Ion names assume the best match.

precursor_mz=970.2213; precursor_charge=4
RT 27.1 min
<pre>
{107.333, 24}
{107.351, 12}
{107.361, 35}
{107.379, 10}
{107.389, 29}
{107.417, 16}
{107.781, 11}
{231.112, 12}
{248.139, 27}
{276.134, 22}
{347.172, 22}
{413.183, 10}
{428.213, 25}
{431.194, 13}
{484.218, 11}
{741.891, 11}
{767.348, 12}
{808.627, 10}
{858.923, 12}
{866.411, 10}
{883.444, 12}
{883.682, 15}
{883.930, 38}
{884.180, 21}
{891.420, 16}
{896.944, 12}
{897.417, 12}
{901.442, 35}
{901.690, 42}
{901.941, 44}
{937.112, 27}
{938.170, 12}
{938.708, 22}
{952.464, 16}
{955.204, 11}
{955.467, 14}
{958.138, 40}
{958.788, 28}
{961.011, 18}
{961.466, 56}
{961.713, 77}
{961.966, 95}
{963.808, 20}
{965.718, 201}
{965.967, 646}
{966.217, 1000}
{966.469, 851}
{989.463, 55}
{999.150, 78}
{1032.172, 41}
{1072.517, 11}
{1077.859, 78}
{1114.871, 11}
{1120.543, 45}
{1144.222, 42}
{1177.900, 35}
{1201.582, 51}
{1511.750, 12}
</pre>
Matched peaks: 248.139 is a2, 276.134 is b2, 347.172 is b3, 431.194 is b4-NH3, 767.348 is b7-NH3, 866.411 is b8-NH3, 883.444 is b8, 883.682 is y32 4+, 883.930 is y32 4+ M+1, 884.180 is y32 4+ M+2, 891.420 is y16 2+, 901.442 is y33 4+, 901.690 is y33 4+ M+1, 901.941 is y33 4+ M+2, 937.112 is y25 3+, 952.464 is b9-H2O, 963.808 is b26 3+, 965.718 is parent-H2O 4+, 965.967 is parent-NH3 4+, 966.217 is parent-NH3 4+ M+1, 966.469 is parent-NH3 4+ M+2, 989.463 is y9, 999.150 is y27 3+, 1032.172 is y28 3+, 1077.859 is y29 3+, 1120.543 is y30 3+, 1144.222 is y31 3+, 1177.900 is y32 3+, 1201.582 is y33 3+
Candidate peptides:
  QFATAQHVSVHGYNGRETLTSRVYADWGSMPANAR: good, 90%
Modified residues: none | Calculated monoisotopic mass: 3876.8503 Da | Share of listed intensity explained: 84% | Backbone bonds with an ion: 10 of 34 | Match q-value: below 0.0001 | Protein: Uncharacterized protein (Amuc_1656, B2UM31) | Species: Akkermansia muciniphila | Observed mass: 3876.856 Da

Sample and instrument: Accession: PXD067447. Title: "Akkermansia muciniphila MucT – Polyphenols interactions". The sample was prepared from Akkermansia muciniphila ATCC BAA-835. Sample details: strain: MucT (ATCC BAA-835); material: cells; medium: basal medium; treatment: vehicle control; time: 21 h. The digest was prepared with trypsin. Mass spectrometer Orbitrap Exploris 480, fragmentation HCD.